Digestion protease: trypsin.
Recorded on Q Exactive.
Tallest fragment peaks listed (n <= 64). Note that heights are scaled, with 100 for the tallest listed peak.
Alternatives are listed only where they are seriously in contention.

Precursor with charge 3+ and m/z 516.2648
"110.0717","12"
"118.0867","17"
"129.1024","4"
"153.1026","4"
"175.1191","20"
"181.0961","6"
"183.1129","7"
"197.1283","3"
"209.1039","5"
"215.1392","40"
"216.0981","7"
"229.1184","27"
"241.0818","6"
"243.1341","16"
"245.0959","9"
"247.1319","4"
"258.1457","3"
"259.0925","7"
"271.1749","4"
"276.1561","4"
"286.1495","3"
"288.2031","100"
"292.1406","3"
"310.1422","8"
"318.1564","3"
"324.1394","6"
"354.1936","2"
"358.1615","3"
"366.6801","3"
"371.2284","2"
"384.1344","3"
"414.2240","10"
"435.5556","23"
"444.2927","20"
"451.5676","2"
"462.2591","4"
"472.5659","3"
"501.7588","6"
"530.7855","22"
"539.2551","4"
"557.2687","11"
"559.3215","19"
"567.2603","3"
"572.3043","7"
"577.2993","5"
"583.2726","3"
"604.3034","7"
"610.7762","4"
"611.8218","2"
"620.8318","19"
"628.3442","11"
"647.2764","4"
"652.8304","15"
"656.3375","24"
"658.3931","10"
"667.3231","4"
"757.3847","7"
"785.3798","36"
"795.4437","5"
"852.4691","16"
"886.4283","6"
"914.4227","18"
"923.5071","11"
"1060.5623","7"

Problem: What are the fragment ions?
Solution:
175.1191  y1 +R
444.2927  y4 +GLV
559.3215  y5 +D
658.3931  y6 +V
795.4437  y7 +H
852.4691  y8 +G
923.5071  y9 +A
462.2591  y9^2
1060.5623  y10 +H
530.7855  y10^2
604.3034  y11^2 +M[Oxidation]
652.8304  y12^2 +P
435.5556  y12^3
243.1341  b2 +LE
572.3043  y11-CH4SO^2
620.8318  y12-CH4SO^2
215.1392  a2
647.2764  int(PM[Oxidation]HAGH)
110.0717  imm H

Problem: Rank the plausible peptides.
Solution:
* LEPM[Oxidation]HAGHVDGLVR 0.99
Likely also present: REPSSVEEV/2 at m/z 516.25, with y1 118.0867, b2 286.1495, b5 557.2687, b6 656.3375, b7 785.3798, b8 914.4227